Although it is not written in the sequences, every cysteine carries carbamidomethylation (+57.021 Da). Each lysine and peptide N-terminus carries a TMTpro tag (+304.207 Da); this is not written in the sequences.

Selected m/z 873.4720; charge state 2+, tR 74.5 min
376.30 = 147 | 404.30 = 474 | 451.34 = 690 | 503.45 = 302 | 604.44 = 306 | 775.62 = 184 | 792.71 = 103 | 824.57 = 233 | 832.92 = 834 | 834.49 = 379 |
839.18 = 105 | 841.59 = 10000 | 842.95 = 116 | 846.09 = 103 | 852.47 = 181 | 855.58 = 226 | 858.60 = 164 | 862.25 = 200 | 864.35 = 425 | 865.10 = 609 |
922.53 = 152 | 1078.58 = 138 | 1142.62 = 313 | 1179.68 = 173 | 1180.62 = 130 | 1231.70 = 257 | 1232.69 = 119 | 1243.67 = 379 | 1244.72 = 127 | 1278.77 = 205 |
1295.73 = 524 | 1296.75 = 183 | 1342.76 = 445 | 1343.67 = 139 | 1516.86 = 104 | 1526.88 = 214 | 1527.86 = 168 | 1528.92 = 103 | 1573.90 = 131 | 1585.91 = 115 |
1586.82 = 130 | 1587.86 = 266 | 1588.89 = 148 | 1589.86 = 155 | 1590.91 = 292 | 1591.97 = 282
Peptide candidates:
1) VVTGNM[Oxidation]GSNDK, probability 99%
Elemental formula: C60[13C]14H126N16[15N]4O25S
Theoretical neutral mass: 1744.9275 Da
Bonds covered: 5 of 10
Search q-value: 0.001
Species: Homo sapiens
Cleavage: one end was not made by the enzyme
Stretches of unproven order: G4-M6, G7-D10
What each peak is: 404.30: b1, 451.34: y1, 503.45: b2, 604.44: b3, 824.57: y5, 922.53: b6, 1142.62: y8, 1243.67: y9, 1244.72: y9 isotope, 1278.77: b10-NH3, 1295.73: b10, 1296.75: b10 isotope, 1342.76: y10, 1343.67: y10 isotope

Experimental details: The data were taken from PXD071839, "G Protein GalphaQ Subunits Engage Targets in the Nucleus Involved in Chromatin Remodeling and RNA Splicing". Sample: Homo sapiens. Sample details: strain: HEK293A; material: cells; extract: streptavidin pulldown of biotinylated proteins; multiplexed conditions: Galphaq(Q209L)-TurboID, Galphaq(wild type)-TurboID, TurboID-CaaX control. For digestion, trypsin was used. For these measurements the instrument was Orbitrap Fusion and fragmentation was done by CID. MS2 resolution: low (0.5 m/z tolerance).